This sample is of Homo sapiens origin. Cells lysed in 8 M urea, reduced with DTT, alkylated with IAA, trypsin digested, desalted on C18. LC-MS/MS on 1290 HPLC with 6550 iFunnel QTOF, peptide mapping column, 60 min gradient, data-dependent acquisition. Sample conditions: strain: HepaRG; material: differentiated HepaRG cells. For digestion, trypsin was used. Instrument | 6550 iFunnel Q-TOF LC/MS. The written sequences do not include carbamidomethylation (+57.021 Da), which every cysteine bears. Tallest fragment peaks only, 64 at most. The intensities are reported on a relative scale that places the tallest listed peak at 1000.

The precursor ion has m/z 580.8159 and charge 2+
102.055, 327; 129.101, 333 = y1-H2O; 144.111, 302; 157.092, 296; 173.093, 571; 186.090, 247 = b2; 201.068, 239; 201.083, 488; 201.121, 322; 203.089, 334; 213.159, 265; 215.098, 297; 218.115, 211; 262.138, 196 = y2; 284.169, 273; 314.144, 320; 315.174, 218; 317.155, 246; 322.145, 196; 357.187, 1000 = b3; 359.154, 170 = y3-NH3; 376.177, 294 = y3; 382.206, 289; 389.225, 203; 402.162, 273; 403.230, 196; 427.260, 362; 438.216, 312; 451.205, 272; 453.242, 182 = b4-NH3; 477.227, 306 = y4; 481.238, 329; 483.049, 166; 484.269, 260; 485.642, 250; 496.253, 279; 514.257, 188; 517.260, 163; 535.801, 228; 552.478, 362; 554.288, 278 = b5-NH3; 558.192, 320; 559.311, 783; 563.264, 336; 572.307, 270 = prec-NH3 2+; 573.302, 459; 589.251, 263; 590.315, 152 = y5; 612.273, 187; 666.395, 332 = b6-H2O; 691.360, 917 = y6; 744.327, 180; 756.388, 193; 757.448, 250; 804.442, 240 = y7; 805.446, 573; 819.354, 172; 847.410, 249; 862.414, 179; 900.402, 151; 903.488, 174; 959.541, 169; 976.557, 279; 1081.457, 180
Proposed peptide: ANK[+43.0058]ITITNDK [85%]; alternatively [+43.0058]-ANKITITNDK [5%]
The peaks do not settle the modification site.
Error: -2.1 ppm
Bond coverage: 7 of 9
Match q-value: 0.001
Observed mass: 1159.617 Da
Stretches of unproven order: A1-N2, D9-K10